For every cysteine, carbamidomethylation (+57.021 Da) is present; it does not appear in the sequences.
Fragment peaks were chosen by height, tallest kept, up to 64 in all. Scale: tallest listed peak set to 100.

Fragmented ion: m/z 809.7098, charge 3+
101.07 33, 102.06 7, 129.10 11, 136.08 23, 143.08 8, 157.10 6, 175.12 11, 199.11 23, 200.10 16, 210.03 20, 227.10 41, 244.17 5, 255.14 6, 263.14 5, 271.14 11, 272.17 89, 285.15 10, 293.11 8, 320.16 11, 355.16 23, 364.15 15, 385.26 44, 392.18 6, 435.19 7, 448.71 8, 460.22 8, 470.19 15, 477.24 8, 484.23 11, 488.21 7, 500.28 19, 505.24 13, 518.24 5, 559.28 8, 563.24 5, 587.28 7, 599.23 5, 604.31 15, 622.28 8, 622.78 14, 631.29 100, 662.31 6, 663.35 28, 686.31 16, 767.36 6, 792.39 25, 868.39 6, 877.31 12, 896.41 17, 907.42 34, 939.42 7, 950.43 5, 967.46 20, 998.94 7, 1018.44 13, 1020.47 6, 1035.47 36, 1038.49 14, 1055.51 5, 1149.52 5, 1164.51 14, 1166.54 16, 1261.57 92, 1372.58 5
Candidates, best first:
1. VGQGYVYEAAQPEQDEYDIPR: very strong, 99%
Modifications: none
Theoretical neutral mass: 2426.1026 Da
Precursor error: +2.0 ppm
Matched intensity: 90%
Bond coverage: 18 of 20
Protein's organism: Homo sapiens
Precursor neutral mass: 2426.108 Da
Residues whose order the peaks leave open: V1-G2, G4-Y5
Peak assignments:
* 175.12 = y1
* 272.17 = y2
* 385.26 = y3
* 500.28 = y4
* 663.35 = y5
* 792.39 = y6
* 907.42 = y7
* 1035.47 = y8
* 518.24 = y8++
* 1164.51 = y9
* 1261.57 = y10
* 631.29 = y10++
* 157.10 = b2
* 285.15 = b3
* 505.24 = b5
* 604.31 = b6
* 767.36 = b7
* 896.41 = b8
* 967.46 = b9
* 1038.49 = b10
* 1166.54 = b11
* 255.14 = y2-NH3
* 1018.44 = y8-NH3
* 622.28 = y10-H2O++
* 622.78 = y10-NH3++
* 686.31 = y11-H2O++
* 488.21 = b5-NH3
* 587.28 = b6-NH3
* 950.43 = b9-NH3
* 1020.47 = b10-H2O
* 1149.52 = b11-NH3
* 129.10 = a2
* 477.24 = a5
* 143.08 = int AA
* 199.11 = int PE-CO
* 200.10 = int AQ
* 227.10 = int PE
* 263.14 = int YV
* 271.14 = int AAQ
* 293.11 = int YE
* 320.16 = int GYV
* 355.16 = int QPE
* 364.15 = int YEA
* 392.18 = int VYE
* 435.19 = int YEAA
* 470.19 = int PEQD
* 599.23 = int PEQDE
* 101.07 = Imm-Q
* 102.06 = Imm-E
* 136.08 = Imm-Y

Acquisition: Organism: Homo sapiens. Conditions of this sample: strain: HUVEC; material: endothelial cell lysate immunoprecipitate; genotype: wild-type p130Cas overexpression; treatment: VEGF; time: 30 min; extract: p130Cas IP; method: nanoLC-MS/MS Q Exactive, label-free DDA. Proteins were subjected to digestion with trypsin. Note that fragmentation was by HCD.